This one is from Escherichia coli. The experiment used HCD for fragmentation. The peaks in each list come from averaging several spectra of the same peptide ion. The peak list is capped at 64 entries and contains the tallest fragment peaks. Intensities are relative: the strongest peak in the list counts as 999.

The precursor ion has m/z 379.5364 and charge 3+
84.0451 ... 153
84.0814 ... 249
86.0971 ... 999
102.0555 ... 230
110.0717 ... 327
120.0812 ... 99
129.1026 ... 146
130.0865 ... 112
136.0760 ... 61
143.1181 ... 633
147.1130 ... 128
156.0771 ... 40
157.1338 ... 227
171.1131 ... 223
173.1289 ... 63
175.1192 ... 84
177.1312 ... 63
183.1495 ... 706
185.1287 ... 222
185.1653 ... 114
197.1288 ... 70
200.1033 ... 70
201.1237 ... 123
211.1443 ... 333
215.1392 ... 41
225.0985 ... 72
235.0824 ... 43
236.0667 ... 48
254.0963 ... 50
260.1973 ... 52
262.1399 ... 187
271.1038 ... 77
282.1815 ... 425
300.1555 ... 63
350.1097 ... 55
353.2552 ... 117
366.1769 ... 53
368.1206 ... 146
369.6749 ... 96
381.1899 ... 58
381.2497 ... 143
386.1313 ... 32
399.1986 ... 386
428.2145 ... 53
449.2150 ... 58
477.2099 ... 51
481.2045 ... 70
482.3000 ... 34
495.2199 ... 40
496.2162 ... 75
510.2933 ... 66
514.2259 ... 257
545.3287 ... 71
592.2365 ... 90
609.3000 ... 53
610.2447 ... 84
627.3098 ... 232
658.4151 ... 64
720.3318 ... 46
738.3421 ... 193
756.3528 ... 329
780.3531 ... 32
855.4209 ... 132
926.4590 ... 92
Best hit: PLAVELDHDK
Estimated confidence: 99%
Modifications: none
Elemental formula: C50H81N13O17
Cleavages seen: 8 of 9
Residues the ladder does not order: P1-L2
Assigned peaks:
ion	m/z
y1	147.1130
y2	262.1399
y3	399.1986
y3++	200.1033
y4	514.2259
y5	627.3098
y6	756.3528
y7	855.4209
y7++	428.2145
y8	926.4590
b2	211.1443
b3	282.1815
b4	381.2497
b5	510.2933
y1-H2O	129.1026
y1-NH3	130.0865
y3-H2O	381.1899
y4-H2O	496.2162
y5-H2O	609.3000
y6-H2O	738.3421
y6-H2O++	369.6749
a2	183.1495
a4	353.2552
a5	482.3000
AV-CO internal	143.1181
LA-CO internal	157.1338
AV internal	171.1131
LA internal	185.1287
AVE internal	300.1555
LDH internal	366.1769
DHD internal	368.1206
LDHD internal	481.2045
ELDH internal	495.2199
E-H2O immonium	84.0451
K-NH3 immonium	84.0814
L/I immonium	86.0971
E immonium	102.0555
H immonium	110.0717